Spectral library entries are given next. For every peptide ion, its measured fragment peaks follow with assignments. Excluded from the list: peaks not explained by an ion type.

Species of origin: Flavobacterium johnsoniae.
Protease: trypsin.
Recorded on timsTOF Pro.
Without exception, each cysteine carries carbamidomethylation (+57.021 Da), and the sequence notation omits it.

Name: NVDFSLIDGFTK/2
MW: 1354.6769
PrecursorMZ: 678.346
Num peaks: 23
214.116 3 b(2)
235.108 4 internal FS
248.157 2 y(2)
311.132 2 b(3)-H2O
312.117 4 b(3)-NH3
329.146 22 b(3)
350.133 3 internal DFS
395.230 3 y(3)
448.222 8 a(4)
452.253 18 y(4)
476.212 4 b(4)
535.255 2 a(5)
545.235 5 b(5)-H2O
549.273 3 y(5)-H2O
563.254 8 b(5)
567.278 32 y(5)
676.335 4 b(6)
680.363 38 y(6)
793.444 35 y(7)
880.477 54 y(8)
1010.527 3 y(9)-NH3
1027.548 39 y(9)
1142.573 100 y(10)
Est. probability: 0.99

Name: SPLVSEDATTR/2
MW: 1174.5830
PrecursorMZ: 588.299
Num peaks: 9
280.163 6 b(3)-H2O
397.243 13 b(4)
448.248 3 y(4)
563.285 2 y(5)
692.308 36 y(6)
779.351 66 y(7)
878.426 100 y(8)
991.506 18 y(9)
1088.554 39 y(10)
Est. probability: 0.99

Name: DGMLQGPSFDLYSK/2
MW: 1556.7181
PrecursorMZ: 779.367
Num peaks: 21
276.099 3 a(3)
304.094 27 b(3)
389.187 5 a(4)
417.179 28 b(4)
507.253 3 y(9) 2+
510.290 8 y(4)
545.233 12 b(5)
562.772 4 y(10)-NH3 2+
571.281 7 y(10) 2+
585.245 4 b(6)-NH3
602.255 10 b(6)
625.320 6 y(5)
770.360 4 precursor-H2O 2+
772.394 2 y(6)
859.417 4 y(7)
956.470 40 y(8)
1013.493 100 y(9)
1124.526 9 y(10)-NH3
1141.551 30 y(10)
1237.607 4 y(11)-NH3
1254.657 14 y(11)
Est. probability: 0.99